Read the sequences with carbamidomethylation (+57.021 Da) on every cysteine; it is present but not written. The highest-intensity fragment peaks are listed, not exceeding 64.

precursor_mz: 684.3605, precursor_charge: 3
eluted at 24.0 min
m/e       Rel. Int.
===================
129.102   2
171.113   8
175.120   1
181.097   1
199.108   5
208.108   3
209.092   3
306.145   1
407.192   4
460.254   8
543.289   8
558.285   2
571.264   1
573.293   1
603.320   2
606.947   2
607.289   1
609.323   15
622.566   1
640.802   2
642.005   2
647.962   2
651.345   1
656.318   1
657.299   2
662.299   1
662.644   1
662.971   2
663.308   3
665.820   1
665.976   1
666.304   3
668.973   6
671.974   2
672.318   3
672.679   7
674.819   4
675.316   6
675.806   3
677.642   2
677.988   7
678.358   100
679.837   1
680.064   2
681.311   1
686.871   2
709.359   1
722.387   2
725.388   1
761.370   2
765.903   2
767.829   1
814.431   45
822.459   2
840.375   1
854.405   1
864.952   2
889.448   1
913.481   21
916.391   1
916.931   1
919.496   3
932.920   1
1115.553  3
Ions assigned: 175.120 (y1 +R) | 725.388 (y6) | 822.459 (y7 +P) | 919.496 (y8 +P) | 460.254 (y8++) | 573.293 (y10++ +PE) | 651.345 (y11++ +R) | 686.871 (y12++ +A) | 722.387 (y13++ +A) | 765.903 (y14++ +S) | 814.431 (y15++ +P) | 864.952 (y16++ +T) | 913.481 (y17++ +P) | 609.323 (y17+++) | 208.108 (b2-H2O) | 209.092 (b2-NH3) | 306.145 (b3-NH3) | 407.192 (b4-NH3) | 889.448 (b9-NH3) | 1115.553 (b11-NH3) | 558.285 (b11-NH3++) | 678.358 (precursor-H2O+++) | 171.113 (int. PT-CO) | 181.097 (int. PT-H2O) | 199.108 (int. PT)
ID: QPPTPSAARPEPPPPQVER
Certainty: high, 99%
Modifications: none
Mass error: +0.0 ppm
Matched intensity: 72%
Bonds covered: 12 of 18
Precursor neutral mass: 2050.060 Da

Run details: The sample: run type: standard. Precursor fragmentation: HCD. Sample: chemically synthesised peptides.